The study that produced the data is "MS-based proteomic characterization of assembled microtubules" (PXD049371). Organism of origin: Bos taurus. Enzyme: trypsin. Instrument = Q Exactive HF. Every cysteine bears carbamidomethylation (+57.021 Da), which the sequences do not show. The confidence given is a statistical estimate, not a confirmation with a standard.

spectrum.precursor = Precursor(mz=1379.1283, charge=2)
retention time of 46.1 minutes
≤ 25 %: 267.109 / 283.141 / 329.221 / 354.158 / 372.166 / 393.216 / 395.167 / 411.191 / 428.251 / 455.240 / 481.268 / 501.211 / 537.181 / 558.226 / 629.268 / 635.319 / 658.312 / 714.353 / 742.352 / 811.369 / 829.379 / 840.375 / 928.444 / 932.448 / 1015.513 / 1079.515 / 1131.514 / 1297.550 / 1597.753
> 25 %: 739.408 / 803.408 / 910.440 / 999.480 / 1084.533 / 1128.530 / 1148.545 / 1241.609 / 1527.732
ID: AYHEQLSVAEITSSCFEPNSQMVK via the M+2 peak, probability 0.90
Monoisotopic mass: 2754.2629 Da; Intensity explained: 53%; Protein: Tubulin alpha-8 chain (TUBA8, Q2HJB8); Protein's organism: Bos taurus; Stretches of unproven order: A1-H3, T12-C15, P18-K24
Fragment assignments:
m/z 267.109: internal HE
m/z 354.158: b3-H2O
m/z 372.166: b3
m/z 395.167: internal HEQ
m/z 428.251: internal QLSV
m/z 501.211: b4
m/z 558.226: internal YHEQ
m/z 629.268: b5
m/z 714.353: a6
m/z 742.352: b6
m/z 803.408: y7
m/z 811.369: b7-H2O
m/z 829.379: b7
m/z 910.440: b8-H2O
m/z 928.444: b8
m/z 932.448: y8
m/z 999.480: b9
m/z 1079.515: y9
m/z 1128.530: b10
m/z 1241.609: b11